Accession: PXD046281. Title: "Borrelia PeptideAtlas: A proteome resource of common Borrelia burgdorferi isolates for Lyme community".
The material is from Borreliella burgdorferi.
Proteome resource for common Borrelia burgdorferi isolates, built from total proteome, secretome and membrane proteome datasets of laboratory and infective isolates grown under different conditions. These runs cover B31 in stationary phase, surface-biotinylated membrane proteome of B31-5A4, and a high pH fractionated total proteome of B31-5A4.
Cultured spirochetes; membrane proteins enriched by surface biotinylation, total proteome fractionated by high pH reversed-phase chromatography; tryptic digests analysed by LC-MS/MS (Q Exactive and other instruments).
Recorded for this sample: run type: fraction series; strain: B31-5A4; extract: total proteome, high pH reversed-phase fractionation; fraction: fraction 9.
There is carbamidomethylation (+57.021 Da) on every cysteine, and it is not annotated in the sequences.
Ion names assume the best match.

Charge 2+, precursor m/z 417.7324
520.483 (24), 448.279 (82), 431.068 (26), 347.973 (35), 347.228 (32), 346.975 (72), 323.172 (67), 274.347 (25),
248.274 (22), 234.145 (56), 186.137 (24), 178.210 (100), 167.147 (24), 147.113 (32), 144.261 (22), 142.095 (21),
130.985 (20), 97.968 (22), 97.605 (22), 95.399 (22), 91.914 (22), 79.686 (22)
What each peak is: y1 (147.113), y2 (234.145), y3 (347.228), y4 (448.279)
Top hit: EGTVTLSK (90%)
Modifications: none
Theoretical neutral mass: 833.4494 Da
Mass error: +1.0 ppm
Matched intensity: 25%
Cleavages seen: 4 of 7
Order taken from the database: E1-V4